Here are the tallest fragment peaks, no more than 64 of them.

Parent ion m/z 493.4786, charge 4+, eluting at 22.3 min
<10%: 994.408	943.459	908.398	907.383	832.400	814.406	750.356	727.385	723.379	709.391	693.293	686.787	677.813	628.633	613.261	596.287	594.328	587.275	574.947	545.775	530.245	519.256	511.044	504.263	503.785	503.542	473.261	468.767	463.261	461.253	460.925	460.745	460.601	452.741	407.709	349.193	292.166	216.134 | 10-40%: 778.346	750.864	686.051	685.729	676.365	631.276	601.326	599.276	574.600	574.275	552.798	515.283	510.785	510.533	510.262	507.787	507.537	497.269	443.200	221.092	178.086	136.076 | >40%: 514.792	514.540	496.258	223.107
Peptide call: SYNRGDSTFESKSYKMA
Probability correct: 99%
Modified residues: none; Chemical formula: C84H127N23O30S; Precursor mass error: +0.7 ppm; Share of listed intensity explained: 28%; Backbone bonds with an ion: 11 of 16; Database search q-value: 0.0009; From protein: Fibrinogen alpha chain (FGA, P02671); Neutral mass: 1969.885 Da; Residues whose order the peaks leave open: N3-D6, S13-Y14, M16-A17
Fragment ions: 221.09 -> y(2), 349.19 -> y(3), 599.28 -> y(5), 727.39 -> y(6), 814.41 -> y(7), 407.71 -> y(7)++, 943.46 -> y(8), 545.78 -> y(9)++, 596.29 -> y(10)++, 574.28 -> y(15)+++, 628.63 -> y(16)+++, 693.29 -> b(6), 587.28 -> y(10)-H2O++, 677.81 -> b(12)-H2O++, 223.11 -> a(2), 443.20 -> int. NRGD, 136.08 -> imm(Y)

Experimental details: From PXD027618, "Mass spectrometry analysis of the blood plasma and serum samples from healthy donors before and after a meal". Sample species: Homo sapiens. Sample conditions: material: blood serum; clinical group: healthy; extract: endogenous peptides (below 10 kDa ultrafiltrate, C18 desalted). Enzyme: none (no digestion step). The instrument in this experiment was Q Exactive HF.